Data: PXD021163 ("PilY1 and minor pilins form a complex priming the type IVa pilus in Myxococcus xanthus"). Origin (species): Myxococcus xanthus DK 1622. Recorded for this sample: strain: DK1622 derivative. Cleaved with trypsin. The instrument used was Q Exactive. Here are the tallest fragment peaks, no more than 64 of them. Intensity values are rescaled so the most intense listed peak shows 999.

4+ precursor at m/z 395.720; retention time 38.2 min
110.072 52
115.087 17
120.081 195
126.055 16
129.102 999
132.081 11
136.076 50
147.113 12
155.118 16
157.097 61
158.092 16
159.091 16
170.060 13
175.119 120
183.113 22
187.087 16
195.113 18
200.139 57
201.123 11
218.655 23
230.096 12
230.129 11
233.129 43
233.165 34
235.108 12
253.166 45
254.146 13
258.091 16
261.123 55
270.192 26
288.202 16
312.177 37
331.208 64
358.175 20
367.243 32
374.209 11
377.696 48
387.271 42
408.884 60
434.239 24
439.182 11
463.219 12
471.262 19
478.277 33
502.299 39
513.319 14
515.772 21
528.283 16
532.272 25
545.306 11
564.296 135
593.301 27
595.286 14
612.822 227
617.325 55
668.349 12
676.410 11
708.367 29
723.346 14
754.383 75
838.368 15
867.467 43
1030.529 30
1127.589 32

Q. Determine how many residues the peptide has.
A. The peptide has 14 residues.

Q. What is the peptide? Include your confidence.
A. GVAKPPYLHDDVIR
Estimated confidence: 99%

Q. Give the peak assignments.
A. {"immonium H": 110.07, "a2": 129.10, "immonium Y": 136.08, "b2": 157.10, "y1-NH3": 158.09, "y1": 175.12, "int. PP": 195.11, "a3": 200.14, "int. PY-CO": 233.13, "int. PY": 261.12, "y2-H2O": 270.19, "y2": 288.20, "int. PPY": 358.18, "int. PYL": 374.21, "y6 2+": 377.70, "y3": 387.27, "y10 3+": 408.88, "y7 2+": 434.24, "int. PPYL": 471.26, "y4": 502.30, "y8 2+": 515.77, "y9 2+": 564.30, "y10 2+": 612.82, "y5": 617.33, "int. PPYLHD": 723.35, "y6": 754.38, "y7": 867.47, "y8": 1030.53, "y9": 1127.59}

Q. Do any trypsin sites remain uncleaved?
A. No missed sites.